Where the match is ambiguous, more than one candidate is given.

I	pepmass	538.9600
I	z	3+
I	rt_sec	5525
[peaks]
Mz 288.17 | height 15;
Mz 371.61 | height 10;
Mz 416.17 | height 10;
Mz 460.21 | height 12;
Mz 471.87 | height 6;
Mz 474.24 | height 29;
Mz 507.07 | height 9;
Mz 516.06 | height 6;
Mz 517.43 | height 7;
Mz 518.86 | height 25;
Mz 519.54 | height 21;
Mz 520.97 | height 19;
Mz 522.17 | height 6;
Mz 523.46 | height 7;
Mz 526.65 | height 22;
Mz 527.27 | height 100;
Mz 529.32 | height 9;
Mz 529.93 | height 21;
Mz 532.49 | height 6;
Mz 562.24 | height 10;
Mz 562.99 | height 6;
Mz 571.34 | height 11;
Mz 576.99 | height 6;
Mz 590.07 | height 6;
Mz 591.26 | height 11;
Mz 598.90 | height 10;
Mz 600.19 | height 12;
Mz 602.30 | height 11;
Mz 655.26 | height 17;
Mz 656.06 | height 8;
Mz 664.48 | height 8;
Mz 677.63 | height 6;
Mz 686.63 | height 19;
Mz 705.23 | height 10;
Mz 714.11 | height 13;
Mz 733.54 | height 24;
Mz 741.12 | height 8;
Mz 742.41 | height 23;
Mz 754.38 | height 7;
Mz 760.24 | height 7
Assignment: MGNIKPLTGTQGEIR
Estimated confidence: 0.99
Modifications: none | Molecular formula: C68H119N21O22S | Calculated monoisotopic mass: 1613.8559 Da | Error: +1.4 ppm | Explained intensity: 43% | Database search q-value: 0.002 | Protein: Peroxidase (KIW84_021667, A0A9D4Y8U0) | Location: 324-338 | Precursor neutral mass: 1613.858 Da
Matched peaks: 288.17 -> y2, 416.17 -> b4, 474.24 -> y4, 527.27 -> b5-NH3 or y10-H2O^2, 571.34 -> b11^2, 600.19 -> b12^2 or y11^2, 602.30 -> y5, 664.48 -> b13^2, 714.11 -> y13^2, 742.41 -> y14^2 or y7-H2O, 754.38 -> b7, 760.24 -> y7

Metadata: The sample analysed here came from Lathyrus oleraceus. The sample: strain: k-8274 (cv. Vendevil, highly responsive); material: root; treatment: Rhizobium leguminosarum bv. viciae RCAM 1026 + arbuscular mycorrhizal fungi; time: 4 weeks growth; medium: non-sterile soil. The digesting enzyme was trypsin. How were the spectra acquired? On LTQ Orbitrap, using CID. Fragment masses are of low resolution, good to about 0.5 m/z.